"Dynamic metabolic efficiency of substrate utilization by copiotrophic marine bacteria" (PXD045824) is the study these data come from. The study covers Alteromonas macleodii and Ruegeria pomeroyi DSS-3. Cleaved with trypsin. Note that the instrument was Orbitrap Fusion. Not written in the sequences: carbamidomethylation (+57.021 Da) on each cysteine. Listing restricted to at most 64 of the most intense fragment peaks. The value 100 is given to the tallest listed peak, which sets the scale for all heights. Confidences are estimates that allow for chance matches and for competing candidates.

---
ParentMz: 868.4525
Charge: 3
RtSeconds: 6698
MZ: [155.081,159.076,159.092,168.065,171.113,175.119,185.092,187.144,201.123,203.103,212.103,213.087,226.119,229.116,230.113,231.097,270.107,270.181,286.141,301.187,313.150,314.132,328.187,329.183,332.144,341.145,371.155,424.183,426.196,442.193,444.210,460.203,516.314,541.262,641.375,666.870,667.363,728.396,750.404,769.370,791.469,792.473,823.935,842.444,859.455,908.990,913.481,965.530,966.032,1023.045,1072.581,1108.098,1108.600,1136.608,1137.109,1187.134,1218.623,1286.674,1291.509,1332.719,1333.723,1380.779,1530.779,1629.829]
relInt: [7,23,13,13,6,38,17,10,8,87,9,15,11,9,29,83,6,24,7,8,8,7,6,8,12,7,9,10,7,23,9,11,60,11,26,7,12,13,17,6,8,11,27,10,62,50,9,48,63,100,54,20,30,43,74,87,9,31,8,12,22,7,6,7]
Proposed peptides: {"TETGAVDLVAFGRPYIANPDLVER": "99%"}
Modifications: none; Calculated mass: 2602.3391 Da; Precursor error: -1.3 ppm; Intensity explained: 80%; Backbone bonds with an ion: 16 of 23; Protein's organism: Ruegeria pomeroyi
Annotated peaks: internal TG at 159.076 | internal AV at 171.113 | y1 at 175.119 | a2 at 203.103 | internal NP at 212.103 | b2-H2O at 213.087 | internal TGA at 230.113 | b2 at 231.097 | internal AVD at 286.141 | b3-H2O at 314.132 | internal VDL at 328.187 | internal TGAV at 329.183 | b3 at 332.144 | b4-H2O at 371.155 | b5-H2O at 442.193 | b5 at 460.203 | y4 at 516.314 | b6-H2O at 541.262 | y6 at 728.396 | y13 2+ at 750.404 | b8-H2O at 769.370 | y14 2+ at 823.935 | y7 at 842.444 | y15 2+ at 859.455 | y16 2+ at 908.990 | y8 at 913.481 | y17 2+ at 965.530 | y17 2+ M+1 at 966.032 | y18 2+ at 1023.045 | y19 2+ at 1072.581 | y20 2+ at 1108.098 | y20 2+ M+1 at 1108.600 | y21 2+ at 1136.608 | y21 2+ M+1 at 1137.109 | y22 2+ at 1187.134 | y11 at 1286.674 | y14-NH3 at 1629.829